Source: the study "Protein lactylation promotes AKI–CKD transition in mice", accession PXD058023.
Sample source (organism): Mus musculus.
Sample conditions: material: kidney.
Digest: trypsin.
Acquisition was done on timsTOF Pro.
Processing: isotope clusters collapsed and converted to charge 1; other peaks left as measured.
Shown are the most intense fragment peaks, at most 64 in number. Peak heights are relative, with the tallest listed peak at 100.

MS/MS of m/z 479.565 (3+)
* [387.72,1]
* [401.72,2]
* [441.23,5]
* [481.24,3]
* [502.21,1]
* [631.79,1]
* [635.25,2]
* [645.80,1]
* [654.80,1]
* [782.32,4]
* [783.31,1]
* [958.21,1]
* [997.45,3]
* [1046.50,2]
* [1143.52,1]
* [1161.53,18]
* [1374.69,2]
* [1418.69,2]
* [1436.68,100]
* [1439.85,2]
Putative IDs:
1) RFHK[hydroxyisobutyryl]FDEDEK	very likely
Molecular formula: C64H93N17O21
Theoretical neutral mass: 1435.6732 Da
Explained intensity: 89%
Backbone bonds with an ion: 6 of 9
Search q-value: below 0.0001
From protein: Glycerol-3-phosphate dehydrogenase, mitochondrial (Gpd2, Q64521)
Stretches of unproven order: R1-H3, D6-E7
Annotated peaks: 1436.68 precursor | 1161.53 b8 | 441.23 b3 | 782.32 y6 | 635.25 y5 | 401.72 b5++ | 1046.50 b7 | 1143.52 b8-H2O | 645.80 b9++ | 502.21 y4-H2O | 631.79 y9-H2O++